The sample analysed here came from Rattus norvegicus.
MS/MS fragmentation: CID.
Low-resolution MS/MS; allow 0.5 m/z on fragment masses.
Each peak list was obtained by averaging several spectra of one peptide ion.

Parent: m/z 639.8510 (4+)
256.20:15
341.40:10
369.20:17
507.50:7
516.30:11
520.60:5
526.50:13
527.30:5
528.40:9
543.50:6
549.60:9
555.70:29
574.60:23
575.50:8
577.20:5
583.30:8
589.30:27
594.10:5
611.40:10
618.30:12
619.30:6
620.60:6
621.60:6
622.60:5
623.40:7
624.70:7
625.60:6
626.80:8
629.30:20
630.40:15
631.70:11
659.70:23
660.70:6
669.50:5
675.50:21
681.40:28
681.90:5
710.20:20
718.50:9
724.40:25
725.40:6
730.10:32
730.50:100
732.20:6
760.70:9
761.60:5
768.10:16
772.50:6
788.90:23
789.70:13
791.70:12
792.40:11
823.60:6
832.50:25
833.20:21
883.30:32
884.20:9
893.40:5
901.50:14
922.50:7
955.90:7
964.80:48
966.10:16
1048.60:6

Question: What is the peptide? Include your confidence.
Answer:
  SPAIFIYTSGTTGLPKPAILSHER | 99%

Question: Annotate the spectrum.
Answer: 256.20: b3, 369.20: b4, 516.30: b5, 528.40: y4, 574.60: y10^2+, 589.30: y17^3+, 611.40: b6-H2O or b12-H2O^2+, 620.60: b12^2+, 623.40: y5-H2O, 629.30: b6, 659.70: y12^2+, 681.40: y19^3+, 710.20: y13^2+, 730.50: y20^3+, 760.70: y14^2+, 768.10: y21^3+, 788.90: y15^2+, 791.70: y22^3+, 792.40: b7, 832.50: y16^2+, 883.30: y17^2+, 893.40: b8, 922.50: y8, 964.80: y18^2+

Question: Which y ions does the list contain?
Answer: y4, y8, y10, y12, y13, y14, y15, y16, y17, y18, y19, y20, y21 and y22.

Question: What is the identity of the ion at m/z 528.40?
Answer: The annotation at m/z 528.40 is y4, which stands for the last 4 residues (SHER), charge 1+.

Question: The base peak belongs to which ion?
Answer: Assignment for m/z 730.50: y20^3+, i.e. the last 20 residues (FIYTSGTTGLPKPAILSHER), charge 3+.

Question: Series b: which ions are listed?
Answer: b3, b4, b5, b6, b7, b8 and b12.